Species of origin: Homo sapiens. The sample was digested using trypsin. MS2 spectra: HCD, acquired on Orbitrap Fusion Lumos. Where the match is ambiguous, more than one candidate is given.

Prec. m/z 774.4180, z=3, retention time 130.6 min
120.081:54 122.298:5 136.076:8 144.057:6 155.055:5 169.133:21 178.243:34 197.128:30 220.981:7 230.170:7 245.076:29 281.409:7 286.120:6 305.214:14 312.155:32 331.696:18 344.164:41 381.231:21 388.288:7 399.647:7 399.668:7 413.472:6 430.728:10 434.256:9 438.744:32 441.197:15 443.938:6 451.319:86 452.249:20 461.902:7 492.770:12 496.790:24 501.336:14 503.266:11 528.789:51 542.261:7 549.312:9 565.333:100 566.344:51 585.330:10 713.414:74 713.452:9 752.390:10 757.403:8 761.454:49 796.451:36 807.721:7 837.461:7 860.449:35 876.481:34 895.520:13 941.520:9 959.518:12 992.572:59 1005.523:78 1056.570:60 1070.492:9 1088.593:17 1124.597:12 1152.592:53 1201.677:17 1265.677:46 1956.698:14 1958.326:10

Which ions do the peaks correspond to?
451.319 y1, 566.344 y2, 713.414 y3, 860.449 y4, 430.728 y4++, 959.518 y5, 1056.570 y6, 528.789 y6++, 585.330 y7++, 452.249 b1, 565.333 b2, 761.454 b4, 876.481 b5, 1005.523 b6, 1152.592 b7, 1265.677 b8, 796.451 y4-CH4SO, 895.520 y5-CH4SO, 992.572 y6-CH4SO, 496.790 y6-CH4SO++, 501.336 b2-CH4SO, 941.520 b6-CH4SO, 1088.593 b7-CH4SO, 1201.677 b8-CH4SO, 1124.597 a7, 169.133 internal PV-CO, 197.128 internal PV, 245.076 internal DE, 312.155 internal PVD, 344.164 internal PVM(ox), 441.197 internal PVDE, 120.081 imm. F, 305.214 intact tag

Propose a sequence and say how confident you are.
(tmtpro)-M(ox)LPVDEFLPVM(ox)FDK(tmtpro) [99%]